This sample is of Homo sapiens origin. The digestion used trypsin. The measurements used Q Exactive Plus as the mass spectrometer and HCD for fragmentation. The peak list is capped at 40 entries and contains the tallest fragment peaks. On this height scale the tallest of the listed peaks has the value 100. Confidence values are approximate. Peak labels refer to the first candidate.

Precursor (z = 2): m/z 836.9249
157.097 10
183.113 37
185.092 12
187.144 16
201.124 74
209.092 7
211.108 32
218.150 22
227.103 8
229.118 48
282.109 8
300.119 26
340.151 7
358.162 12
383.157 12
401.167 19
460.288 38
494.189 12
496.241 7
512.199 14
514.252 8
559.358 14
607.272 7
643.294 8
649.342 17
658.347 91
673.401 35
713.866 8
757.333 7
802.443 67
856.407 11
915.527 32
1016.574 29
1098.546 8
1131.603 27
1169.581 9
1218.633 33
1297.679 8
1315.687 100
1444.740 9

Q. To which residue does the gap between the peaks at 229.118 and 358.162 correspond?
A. Delta = 129.044; match: glutamate (E) (residue mass 129.043).

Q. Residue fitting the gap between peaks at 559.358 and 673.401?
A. Taking the difference yields 114.043, in agreement with asparagine (N), residue mass 114.043.

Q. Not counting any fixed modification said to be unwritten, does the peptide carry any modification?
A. Yes, the peptide is modified: a diglycine remnant of ubiquitin on K12.

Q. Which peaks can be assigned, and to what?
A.
y2 +AK: 218.150
y3 +K(gg): 460.288
y4 +V: 559.358
y5 +N: 673.401
y6 +E: 802.443
y7 +I: 915.527
y8 +T: 1016.574
y9 +D: 1131.603
y10 +S: 1218.633
y11 +P: 1315.687
y11²⁺: 658.347
y12 +E: 1444.740
b2 +EV: 229.118
b3 +E: 358.162
y11-H2O: 1297.679
y11-H2O²⁺: 649.342
y12-H2O²⁺: 713.866
b2-H2O: 211.108
b3-H2O: 340.151
a2: 201.124
internal-PS-CO: 157.097
internal-PS: 185.092
internal-EP-H2O: 209.092
internal-EP: 227.103
internal-PSD-H2O: 282.109
internal-PSD: 300.119
internal-PSDT: 401.167
internal-PSDTI: 514.252
internal-PSDTIE: 643.294

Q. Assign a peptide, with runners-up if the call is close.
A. EVEPSDTIENVK(gg)AK, 0.99

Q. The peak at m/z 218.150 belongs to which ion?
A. The peak at m/z 218.150 is assigned to y2, which represents the last 2 residues (AK), charge 1+.

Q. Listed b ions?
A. b2 and b3.

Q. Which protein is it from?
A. Ubiquitin-ribosomal protein eL40 fusion protein (UBA52, P62987), residues 16 to 29; number of other genes with the same peptide: 3.

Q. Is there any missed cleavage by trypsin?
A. Missed sites: 0.